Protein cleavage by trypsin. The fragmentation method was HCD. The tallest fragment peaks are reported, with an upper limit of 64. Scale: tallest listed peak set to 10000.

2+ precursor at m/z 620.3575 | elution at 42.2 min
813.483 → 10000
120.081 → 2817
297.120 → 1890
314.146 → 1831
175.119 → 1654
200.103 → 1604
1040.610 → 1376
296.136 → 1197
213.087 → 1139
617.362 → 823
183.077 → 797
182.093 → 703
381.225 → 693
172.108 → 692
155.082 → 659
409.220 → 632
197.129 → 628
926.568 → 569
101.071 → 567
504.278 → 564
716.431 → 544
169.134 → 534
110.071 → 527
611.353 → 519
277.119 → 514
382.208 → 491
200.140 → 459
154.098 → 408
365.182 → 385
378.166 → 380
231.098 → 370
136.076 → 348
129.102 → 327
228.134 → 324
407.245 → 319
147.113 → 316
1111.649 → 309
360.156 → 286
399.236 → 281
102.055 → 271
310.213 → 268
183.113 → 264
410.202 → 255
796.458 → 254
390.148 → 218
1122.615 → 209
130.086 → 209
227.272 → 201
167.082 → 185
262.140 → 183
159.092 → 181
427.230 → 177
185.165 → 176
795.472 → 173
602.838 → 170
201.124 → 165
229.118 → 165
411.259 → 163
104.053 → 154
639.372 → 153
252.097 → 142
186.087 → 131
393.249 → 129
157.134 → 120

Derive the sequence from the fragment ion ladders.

The uncharged mass of the precursor at m/z 620.3575 (2+) is 1238.700 Da.

From the C-terminus, the y series, with water plus one proton (19.018) as its origin:
y1 175.119: +156.101 = R
y? 504.278: +329.159 = residues not identified by this step
y? 617.362: +113.084 = L/I
y? 716.431: +99.069 = V
y? 813.483: +97.052 = P
y? 926.568: +113.085 = L/I
y? 1040.610: +114.042 = N
y? 1111.649: +71.039 = A
The last y ion falls 128.06 short of MH+, which corresponds to Q

b-ion series, N-terminus onward, starting at 1.007 (a proton):
b2 200.103: +199.096 = a gap, perhaps A + Q
b3 314.146: +114.043 = N
b4 427.230: +113.084 = L/I

Sequence with mass gaps: QANLPVL<329.159>R. Any L could be I.

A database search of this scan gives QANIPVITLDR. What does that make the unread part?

Gap 329.159 -> TLD (329.159)
Peptide mass: 1238.698 Da (calculated).

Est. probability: 0.99
Matched peaks:
  813.483 y7
  297.120 b3-17
  314.146 b3
  175.119 y1
  200.103 b2
  1040.610 y9
  296.136 b3-18
  617.362 y5
  183.077 b2-17
  182.093 b2-18
  172.108 a2
  409.220 b4-18
  197.129 internal PV
  926.568 y8
  101.071 a1
  504.278 y4
  716.431 y6
  169.134 internal PV-28
  611.353 precursor-18^2+
  200.140 internal NI-28
  228.134 internal NI
  407.245 y7^2+
  1111.649 y10
  399.236 a4
  310.213 internal IPV
  410.202 b4-17
  796.458 y7-17
  427.230 b4
  795.472 y7-18
  201.124 internal LD-28
  229.118 internal LD
  411.259 internal PVIT
  639.372 internal PVITLD
  186.087 internal AN